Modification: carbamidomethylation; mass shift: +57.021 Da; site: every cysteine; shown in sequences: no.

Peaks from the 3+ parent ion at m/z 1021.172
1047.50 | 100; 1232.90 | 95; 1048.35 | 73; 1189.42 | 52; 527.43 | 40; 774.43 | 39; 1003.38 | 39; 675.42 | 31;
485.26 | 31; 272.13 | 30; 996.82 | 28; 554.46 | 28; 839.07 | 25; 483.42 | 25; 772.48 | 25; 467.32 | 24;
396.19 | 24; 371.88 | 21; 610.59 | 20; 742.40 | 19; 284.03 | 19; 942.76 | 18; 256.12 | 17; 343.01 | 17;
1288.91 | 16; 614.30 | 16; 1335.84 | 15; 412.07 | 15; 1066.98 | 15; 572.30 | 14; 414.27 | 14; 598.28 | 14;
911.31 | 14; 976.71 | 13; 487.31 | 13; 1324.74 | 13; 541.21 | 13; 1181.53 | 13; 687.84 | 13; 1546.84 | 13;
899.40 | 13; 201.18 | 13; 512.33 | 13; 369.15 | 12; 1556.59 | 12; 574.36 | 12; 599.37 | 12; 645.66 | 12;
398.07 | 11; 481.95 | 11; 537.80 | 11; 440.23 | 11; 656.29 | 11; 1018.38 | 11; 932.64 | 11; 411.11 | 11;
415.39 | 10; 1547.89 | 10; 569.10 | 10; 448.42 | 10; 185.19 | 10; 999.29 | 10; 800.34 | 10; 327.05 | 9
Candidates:
- AAEAAALSPWPGYTEPDYTQTVN(deam)GVAKPR | leaning
Neutral mass: 3060.494 Da
Explained peaks: 742.40 = y(7); 371.88 = y(7)(2+); 1546.84 = y(14); 999.29 = y(18)(2+); 1047.50 = y(19)(2+) +P; 1189.42 = y(21)(2+) +PW; 1232.90 = y(22)(2+) +S; 1324.74 = y(24)(2+) +AL; 414.27 = b(5); 485.26 = b(6) +A; 598.28 = b(7) +L; 396.19 = b(5)-18; 272.13 = y(2) or b(3); 1547.89 = y(14) 13C

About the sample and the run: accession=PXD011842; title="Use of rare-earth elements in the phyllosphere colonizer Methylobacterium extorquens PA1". The analysed material came from Methylorubrum extorquens PA1. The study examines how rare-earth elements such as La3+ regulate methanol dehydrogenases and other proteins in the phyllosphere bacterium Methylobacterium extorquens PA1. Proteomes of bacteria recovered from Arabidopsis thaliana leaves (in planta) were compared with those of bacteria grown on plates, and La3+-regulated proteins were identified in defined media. Sample details: strain: PA1; material: bacterial cells; setting: in planta (Arabidopsis thaliana phyllosphere). Digested with trypsin. Measured on Orbitrap Fusion (HCD). The fragment scans are low resolution (about ±0.5 m/z).